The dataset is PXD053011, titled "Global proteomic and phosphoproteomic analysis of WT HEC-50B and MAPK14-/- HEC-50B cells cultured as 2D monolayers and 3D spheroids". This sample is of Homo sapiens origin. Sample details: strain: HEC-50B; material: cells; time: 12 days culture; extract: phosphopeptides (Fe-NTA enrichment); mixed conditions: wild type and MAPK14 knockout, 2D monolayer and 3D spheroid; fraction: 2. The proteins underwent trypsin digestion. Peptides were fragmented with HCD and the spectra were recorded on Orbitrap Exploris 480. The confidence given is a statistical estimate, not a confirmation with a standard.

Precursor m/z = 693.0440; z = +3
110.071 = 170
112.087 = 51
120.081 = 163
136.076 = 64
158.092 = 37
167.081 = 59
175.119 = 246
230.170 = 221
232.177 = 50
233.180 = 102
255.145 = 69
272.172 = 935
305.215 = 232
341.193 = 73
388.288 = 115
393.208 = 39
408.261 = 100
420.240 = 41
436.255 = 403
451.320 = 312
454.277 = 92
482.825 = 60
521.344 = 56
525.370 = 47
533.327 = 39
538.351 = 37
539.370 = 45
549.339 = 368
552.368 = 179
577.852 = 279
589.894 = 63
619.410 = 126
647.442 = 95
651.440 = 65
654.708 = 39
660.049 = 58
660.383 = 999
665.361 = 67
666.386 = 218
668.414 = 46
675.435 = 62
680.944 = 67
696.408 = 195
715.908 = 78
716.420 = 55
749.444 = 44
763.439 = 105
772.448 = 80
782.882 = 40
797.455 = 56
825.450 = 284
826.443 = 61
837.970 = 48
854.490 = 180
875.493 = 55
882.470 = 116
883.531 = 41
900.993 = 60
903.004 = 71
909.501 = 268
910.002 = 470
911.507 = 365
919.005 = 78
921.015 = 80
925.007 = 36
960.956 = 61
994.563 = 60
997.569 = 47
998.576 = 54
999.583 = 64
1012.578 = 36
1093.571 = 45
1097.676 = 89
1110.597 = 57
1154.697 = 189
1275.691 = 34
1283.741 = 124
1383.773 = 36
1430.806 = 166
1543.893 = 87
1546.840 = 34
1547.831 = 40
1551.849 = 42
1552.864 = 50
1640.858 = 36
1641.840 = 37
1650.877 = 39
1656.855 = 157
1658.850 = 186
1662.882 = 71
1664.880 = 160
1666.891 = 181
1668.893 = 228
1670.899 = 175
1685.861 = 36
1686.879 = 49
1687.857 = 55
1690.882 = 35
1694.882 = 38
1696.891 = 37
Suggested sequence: (tmtpro)-MIFEGPNK(tmtpro)LS(ph)PR - 0.99
Modifications: a TMTpro tag on the N-terminus, a TMTpro tag on K8 and phosphorylation on S10
Elemental formula: C78[13C]14H152N19[15N]4O26PS
Precursor mass error: +0.6 ppm
Explained intensity: 48%
Bond coverage: 9 of 11
From protein: Pre-mRNA cleavage complex 2 protein Pcf11 (PCF11, O94913)
Position in protein: 768-779
Observed mass: 2076.110 Da
Stretches of unproven order: P6-N7, L9-S10
Annotation:
- 175.119: y1 +R
- 272.172: y2 +P
- 436.255: b1 +(tmtpro)-M
- 549.339: b2 +I
- 696.408: b3 +F
- 825.450: b4 +E
- 882.470: b5 +G
- 1093.571: b7 +PN
- 763.439: b8++ +K(tmtpro)
- 158.092: y1-NH3
- 255.145: y2-NH3
- 341.193: y3-H3PO4
- 454.277: y4-H3PO4
- 1097.676: y7-H3PO4
- 1154.697: y8-H3PO4
- 577.852: y8-H3PO4++
- 1283.741: y9-H3PO4
- 1430.806: y10-H3PO4
- 715.908: y10-H3PO4++
- 1543.893: y11-H3PO4
- 772.448: y11-H3PO4++
- 854.490: b10-H3PO4++
- 408.261: a1
- 521.344: a2
- 668.414: a3
- 797.455: a4
- 660.383: precursor-H3PO4+++
- 112.087: immonium R-NH3
- 120.081: immonium F
- 305.215: intact tag